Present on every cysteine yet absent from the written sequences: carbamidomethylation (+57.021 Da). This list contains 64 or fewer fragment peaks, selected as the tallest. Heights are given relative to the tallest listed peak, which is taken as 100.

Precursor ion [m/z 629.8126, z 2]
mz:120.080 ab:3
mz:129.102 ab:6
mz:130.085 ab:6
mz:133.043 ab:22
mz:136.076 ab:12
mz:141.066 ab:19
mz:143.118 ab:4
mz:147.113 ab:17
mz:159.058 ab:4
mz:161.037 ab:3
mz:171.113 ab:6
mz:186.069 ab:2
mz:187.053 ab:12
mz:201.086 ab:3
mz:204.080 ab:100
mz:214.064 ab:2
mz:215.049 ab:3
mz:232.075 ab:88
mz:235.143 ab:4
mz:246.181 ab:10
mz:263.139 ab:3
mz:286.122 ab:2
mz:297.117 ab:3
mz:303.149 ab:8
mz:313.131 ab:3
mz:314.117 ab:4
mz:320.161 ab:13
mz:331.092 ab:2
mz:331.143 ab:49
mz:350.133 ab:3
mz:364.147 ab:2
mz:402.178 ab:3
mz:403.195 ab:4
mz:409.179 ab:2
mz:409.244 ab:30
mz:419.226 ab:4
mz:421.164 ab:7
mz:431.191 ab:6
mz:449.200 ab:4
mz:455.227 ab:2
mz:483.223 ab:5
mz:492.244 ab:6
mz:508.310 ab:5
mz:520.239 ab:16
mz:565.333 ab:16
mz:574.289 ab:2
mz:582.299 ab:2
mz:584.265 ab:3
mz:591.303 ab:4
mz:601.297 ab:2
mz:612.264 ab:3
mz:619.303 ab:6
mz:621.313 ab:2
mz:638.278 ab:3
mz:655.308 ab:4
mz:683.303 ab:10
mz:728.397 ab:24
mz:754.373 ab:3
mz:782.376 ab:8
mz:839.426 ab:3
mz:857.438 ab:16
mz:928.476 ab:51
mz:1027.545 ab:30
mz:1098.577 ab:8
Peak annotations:
129.102  y1-H2O
130.085  y1-NH3
133.043  a1
136.076  imm. Y
143.118  int AV-CO
147.113  y1
171.113  int AV
201.086  int AE
204.080  a2
214.064  b2-H2O
232.075  b2
235.143  int VY-CO
246.181  y2
263.139  int VY
303.149  a3
313.131  b3-H2O
320.161  int YGV
331.143  b3
350.133  int EYG
364.147  int AEY
402.178  b4
409.244  y3
419.226  int GVYV
449.200  int EYGV
483.223  int YGVY
508.310  y4
565.333  y5
728.397  y6
839.426  y7-H2O
857.438  y7
928.476  y8
1027.545  y9
1098.577  y10
Call: CAVAEYGVYVK
Confidence in the match: firm
Other contenders: none found
Molecular formula: C57H87N13O17S; Mass error: +3.4 ppm; Bond coverage: 10 of 10; Precursor neutral mass: 1257.611 Da; Specificity: one end was not made by the enzyme; Order not shown by the fragments: none

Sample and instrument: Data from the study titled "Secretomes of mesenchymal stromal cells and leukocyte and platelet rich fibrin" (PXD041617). Taxon: Homo sapiens. Sample conditions: material: L-PRF conditioned medium; extract: conditioned medium, 3 kDa ultrafiltration. Cleaved with trypsin. The fragmentation method was HCD, and the measurements were made on LTQ Orbitrap Elite.